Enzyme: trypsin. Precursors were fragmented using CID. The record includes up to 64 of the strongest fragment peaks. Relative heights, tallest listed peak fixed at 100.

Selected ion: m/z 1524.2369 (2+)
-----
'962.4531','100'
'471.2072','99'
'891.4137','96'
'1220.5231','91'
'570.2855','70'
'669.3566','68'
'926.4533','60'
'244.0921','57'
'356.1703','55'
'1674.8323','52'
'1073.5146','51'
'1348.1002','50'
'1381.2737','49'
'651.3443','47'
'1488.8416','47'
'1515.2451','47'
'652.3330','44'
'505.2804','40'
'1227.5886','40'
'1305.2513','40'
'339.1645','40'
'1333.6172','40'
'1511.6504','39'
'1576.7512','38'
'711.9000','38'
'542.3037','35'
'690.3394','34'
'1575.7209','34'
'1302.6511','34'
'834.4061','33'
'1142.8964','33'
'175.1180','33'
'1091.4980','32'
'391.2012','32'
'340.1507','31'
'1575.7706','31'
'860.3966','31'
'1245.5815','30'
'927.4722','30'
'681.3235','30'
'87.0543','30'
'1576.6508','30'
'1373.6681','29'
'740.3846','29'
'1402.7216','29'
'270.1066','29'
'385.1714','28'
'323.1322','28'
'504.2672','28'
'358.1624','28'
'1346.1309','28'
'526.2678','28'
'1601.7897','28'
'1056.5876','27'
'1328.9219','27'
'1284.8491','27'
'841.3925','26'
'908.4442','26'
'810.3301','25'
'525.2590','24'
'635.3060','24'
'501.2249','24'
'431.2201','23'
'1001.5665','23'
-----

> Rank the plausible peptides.
NELNVVADAFTAGAVELIEEAGGSADLSER
Match probability: 99%
Alternatives: none found

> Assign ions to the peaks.
a(1) 87.05
y(1) 175.12
b(2) 244.09
b(3)-H2O 339.16
b(3)-NH3 340.15
y(3) 391.20
b(5) 570.29
b(6)-H2O 651.34
b(6)-NH3 652.33
b(6) 669.36
y(6) 690.34
b(7) 740.38
y(8) 834.41
y(9) 891.41
b(9)-H2O 908.44
b(9) 926.45
y(10) 962.45
b(10) 1073.51
y(11) 1091.50
y(12) 1220.52
b(12)-H2O 1227.59
b(13) 1302.65
y(13) 1333.62
b(14) 1373.67
y(28)^2+ 1402.72
parent-H2O^2+ 1515.25
y(15) 1575.77
b(16) 1601.79
y(16) 1674.83

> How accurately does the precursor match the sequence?
The expected m/z is 1524.2438, making the error -4.5 ppm.

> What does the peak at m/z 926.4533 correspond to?
The peak at m/z 926.4533 is b(9): the first 9 residues (NELNVVADA), charge 1+.

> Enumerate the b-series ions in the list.
b2, b5, b6, b7, b9, b10, b13, b14 and b16.